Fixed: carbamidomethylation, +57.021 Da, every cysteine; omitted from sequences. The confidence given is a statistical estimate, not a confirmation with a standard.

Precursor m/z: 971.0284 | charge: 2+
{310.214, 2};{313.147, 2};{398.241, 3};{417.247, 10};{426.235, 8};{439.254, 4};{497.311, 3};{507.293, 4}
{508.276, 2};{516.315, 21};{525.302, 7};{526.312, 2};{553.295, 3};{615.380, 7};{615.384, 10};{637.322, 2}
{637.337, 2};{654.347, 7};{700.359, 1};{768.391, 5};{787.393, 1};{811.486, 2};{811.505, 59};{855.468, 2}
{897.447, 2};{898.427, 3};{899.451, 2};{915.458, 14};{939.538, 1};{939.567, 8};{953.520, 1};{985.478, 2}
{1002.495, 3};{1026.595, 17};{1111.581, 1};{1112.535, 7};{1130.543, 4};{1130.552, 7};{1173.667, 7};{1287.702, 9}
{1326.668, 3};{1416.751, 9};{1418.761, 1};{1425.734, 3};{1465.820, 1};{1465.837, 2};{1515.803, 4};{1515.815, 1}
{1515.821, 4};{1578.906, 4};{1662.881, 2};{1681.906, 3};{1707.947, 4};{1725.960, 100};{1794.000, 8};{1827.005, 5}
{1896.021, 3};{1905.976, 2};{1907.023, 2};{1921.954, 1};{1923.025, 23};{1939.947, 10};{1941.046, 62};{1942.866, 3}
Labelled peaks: 310.21 is internal PIV; 313.15 is b3; 398.24 is a4; 417.25 is y3; 426.24 is b4; 439.25 is internal PIVE; 497.31 is a5; 507.29 is b5-H2O; 508.28 is b5-NH3; 516.32 is y4; 525.30 is b5; 553.30 is internal PIVEN; 615.38 is y5; 637.32 is b6-NH3; 654.35 is b6; 700.36 is y12-NH3++; 768.39 is b7; 811.51 is y7; 897.45 is b8-H2O; 898.43 is b8-NH3; 915.46 is b8; 939.57 is y8; 1002.50 is b9; 1026.60 is y9; 1112.54 is b10-H2O; 1130.54 is b10; 1173.67 is y10; 1287.70 is y11; 1326.67 is b12; 1416.75 is y12; 1425.73 is b13; 1515.82 is y13; 1662.88 is b15-H2O; 1707.95 is y15-H2O; 1725.96 is y15; 1794.00 is b16; 1827.01 is y16; 1941.05 is p
Top candidate: NTPIVENFSQPVVVRLE
Confidence in the match: secure
Modifications: none
Formula: C87H141N23O27
Monoisotopic mass: 1940.0367 Da
Precursor mass error: +2.8 ppm
Bonds covered: 14 of 16
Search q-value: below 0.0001
Precursor neutral mass: 1940.042 Da
Stretches of unproven order: P11-V12, R15-L16

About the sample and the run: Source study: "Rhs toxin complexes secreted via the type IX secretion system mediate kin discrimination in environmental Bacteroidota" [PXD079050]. Sample: Chryseobacterium nematophagum. The sample: material: culture supernatant (secreted proteins); time: overnight culture; extract: TCA precipitation. The proteins were cleaved with trypsin. The instrument used was timsTOF HT.